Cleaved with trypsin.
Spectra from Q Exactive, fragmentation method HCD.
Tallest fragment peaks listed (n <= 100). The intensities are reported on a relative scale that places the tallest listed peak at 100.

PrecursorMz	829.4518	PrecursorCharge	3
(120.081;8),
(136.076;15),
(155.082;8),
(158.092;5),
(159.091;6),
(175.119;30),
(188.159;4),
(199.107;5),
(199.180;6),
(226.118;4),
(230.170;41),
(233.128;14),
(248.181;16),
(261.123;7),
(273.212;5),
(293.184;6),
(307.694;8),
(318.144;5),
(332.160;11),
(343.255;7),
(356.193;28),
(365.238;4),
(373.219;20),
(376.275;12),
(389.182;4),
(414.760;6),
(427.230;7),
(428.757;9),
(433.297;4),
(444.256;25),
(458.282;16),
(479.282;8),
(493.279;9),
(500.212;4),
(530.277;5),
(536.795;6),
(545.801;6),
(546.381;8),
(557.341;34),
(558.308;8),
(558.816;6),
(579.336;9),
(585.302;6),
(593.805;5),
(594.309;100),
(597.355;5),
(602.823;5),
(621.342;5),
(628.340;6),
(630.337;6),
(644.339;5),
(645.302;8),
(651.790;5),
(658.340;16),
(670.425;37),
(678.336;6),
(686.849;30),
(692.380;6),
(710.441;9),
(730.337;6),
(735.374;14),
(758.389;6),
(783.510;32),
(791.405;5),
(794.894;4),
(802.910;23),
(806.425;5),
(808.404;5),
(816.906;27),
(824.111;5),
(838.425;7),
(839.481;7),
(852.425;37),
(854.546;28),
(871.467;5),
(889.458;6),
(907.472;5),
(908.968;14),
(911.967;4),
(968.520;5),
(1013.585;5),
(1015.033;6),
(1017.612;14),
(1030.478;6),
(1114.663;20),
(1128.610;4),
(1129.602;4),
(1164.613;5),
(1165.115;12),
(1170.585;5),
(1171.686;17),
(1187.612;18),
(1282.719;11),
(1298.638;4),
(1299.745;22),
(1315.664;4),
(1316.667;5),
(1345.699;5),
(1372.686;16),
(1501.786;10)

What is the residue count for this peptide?
A total of 20 residues.

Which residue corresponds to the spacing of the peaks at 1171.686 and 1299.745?
The spacing of 128.059 matches glutamine (Q), whose residue mass is 128.059.

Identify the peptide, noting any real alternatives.
[+229.1629]-IDRIEESDQGPYAIILAPTR
Probability: 0.99

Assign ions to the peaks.
imm(Y) = 136.08; int(GP) = 155.08; y1-NH3 = 158.09; y1 = 175.12; int(PT) = 199.11; whole tag = 230.17; int(PY-CO) = 233.13; int(PY) = 261.12; b3^2 = 307.69; int(GPY) = 318.14; int(PYA) = 332.16; b1 = 343.26; y3-NH3 = 356.19; y3 = 373.22; int(GPYA) = 389.18; y4-NH3 = 427.23; b5^2 = 428.76; y4 = 444.26; b2 = 458.28; b6^2 = 493.28; b7^2 = 536.80; y5 = 557.34; b8-H2O^2 = 585.30; b8^2 = 594.31; b3-NH3 = 597.36; b9^2 = 658.34; y6 = 670.43; b10-NH3^2 = 678.34; b10^2 = 686.85; b4-NH3 = 710.44; b11^2 = 735.37; y7 = 783.51; b12^2 = 816.91; b5-NH3 = 839.48; b13^2 = 852.43; y8 = 854.55; b14^2 = 908.97; b6-NH3 = 968.52; y18^2 = 1015.03; y9 = 1017.61; y10 = 1114.66; b8-NH3 = 1170.59; y11 = 1171.69; b8 = 1187.61; y12-NH3 = 1282.72; b9-NH3 = 1298.64; y12 = 1299.75; b9 = 1315.66; b9 M+1 = 1316.67; b10 = 1372.69

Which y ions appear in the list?
y1, y3, y4, y5, y6, y7, y8, y9, y10, y11, y12 and y18.

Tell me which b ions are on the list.
b1, b2, b3, b5, b6, b7, b8, b9, b10, b11, b12, b13 and b14.

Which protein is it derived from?
Probable ATP-dependent RNA helicase DDX23 (DDX23, Q9BUQ8), residues 459 to 478.